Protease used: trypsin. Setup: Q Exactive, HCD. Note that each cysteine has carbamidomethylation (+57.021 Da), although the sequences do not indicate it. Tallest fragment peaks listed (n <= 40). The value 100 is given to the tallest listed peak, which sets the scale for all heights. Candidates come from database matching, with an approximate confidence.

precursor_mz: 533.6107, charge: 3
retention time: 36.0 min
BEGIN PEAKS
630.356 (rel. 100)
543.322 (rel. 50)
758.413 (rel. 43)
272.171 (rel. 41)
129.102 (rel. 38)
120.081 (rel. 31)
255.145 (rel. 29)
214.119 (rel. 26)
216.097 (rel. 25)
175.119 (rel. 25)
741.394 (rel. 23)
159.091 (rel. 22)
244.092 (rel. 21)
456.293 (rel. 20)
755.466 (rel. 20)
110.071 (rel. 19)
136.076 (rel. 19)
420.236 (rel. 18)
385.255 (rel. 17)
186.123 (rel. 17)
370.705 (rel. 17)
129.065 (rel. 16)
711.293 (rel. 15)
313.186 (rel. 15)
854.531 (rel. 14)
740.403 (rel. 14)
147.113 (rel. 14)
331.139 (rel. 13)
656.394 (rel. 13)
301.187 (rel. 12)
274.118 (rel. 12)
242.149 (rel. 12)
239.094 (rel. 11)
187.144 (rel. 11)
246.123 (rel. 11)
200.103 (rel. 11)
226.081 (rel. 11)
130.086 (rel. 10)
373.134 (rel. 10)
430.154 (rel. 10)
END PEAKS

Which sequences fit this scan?
NEEGVGAALQSSALPR [99%]

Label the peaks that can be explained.
129.065 -> internal GA, 175.119 -> y(1), 200.103 -> internal GAA, 214.119 -> internal GVG, 216.097 -> a(2), 226.081 -> b(2)-H2O, 242.149 -> internal LQ, 244.092 -> b(2), 255.145 -> y(2)-NH3, 272.171 -> y(2), 313.186 -> internal ALQ, 370.705 -> y(7)-H2O++, 373.134 -> b(3), 385.255 -> y(3), 430.154 -> b(4), 456.293 -> y(4), 543.322 -> y(5), 630.356 -> y(6), 711.293 -> b(8)-NH3, 740.403 -> y(7)-H2O, 741.394 -> y(7)-NH3, 758.413 -> y(7)

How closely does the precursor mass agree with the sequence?
Theoretical m/z = 533.6093, thus error = +2.7 ppm.

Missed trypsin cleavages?
No missed cleavages.